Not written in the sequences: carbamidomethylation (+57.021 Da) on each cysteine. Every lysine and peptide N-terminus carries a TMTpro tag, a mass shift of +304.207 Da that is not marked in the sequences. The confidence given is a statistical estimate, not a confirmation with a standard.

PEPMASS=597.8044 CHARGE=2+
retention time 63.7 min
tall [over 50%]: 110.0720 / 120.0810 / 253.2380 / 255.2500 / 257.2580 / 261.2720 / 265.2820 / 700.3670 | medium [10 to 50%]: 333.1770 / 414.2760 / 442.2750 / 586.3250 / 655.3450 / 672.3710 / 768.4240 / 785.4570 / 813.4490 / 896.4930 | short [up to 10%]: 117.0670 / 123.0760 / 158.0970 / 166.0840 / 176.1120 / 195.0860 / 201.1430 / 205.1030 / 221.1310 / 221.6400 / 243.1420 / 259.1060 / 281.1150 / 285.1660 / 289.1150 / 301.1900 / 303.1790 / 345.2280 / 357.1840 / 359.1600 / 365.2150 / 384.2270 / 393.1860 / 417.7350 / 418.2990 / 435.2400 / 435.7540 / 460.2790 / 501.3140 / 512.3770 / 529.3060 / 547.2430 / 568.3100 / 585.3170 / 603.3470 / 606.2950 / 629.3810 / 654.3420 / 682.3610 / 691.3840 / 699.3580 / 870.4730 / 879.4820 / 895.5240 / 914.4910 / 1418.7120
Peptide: HSGNITFD (prob. 98%)
Molecular formula: C46[13C]7H80N12[15N]2O17
Backbone bonds with an ion: 6 of 7
Neutral mass: 1193.594 Da
Termini: one end was not made by the enzyme
Residues whose order the peaks leave open: F7-D8
Peak annotations:
110.0720: H immonium
120.0810: F immonium
281.1150: y2
414.2760: a1
442.2750: b1
501.3140: a2
529.3060: b2
568.3100: b3-H2O
586.3250: b3
672.3710: a4
682.3610: b4-H2O
700.3670: b4
785.4570: a5
813.4490: b5
896.4930: b6-H2O
914.4910: b6

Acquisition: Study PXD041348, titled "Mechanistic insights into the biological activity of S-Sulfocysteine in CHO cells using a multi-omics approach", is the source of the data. Species of origin: Cricetulus griseus. Conditions of this sample: run type: fraction series; strain: CHO-K1 GS; material: cells; extract: tryptic peptides, high pH reversed-phase fraction; fraction: fraction 2. Protease: trypsin. For these measurements the instrument was timsTOF Pro.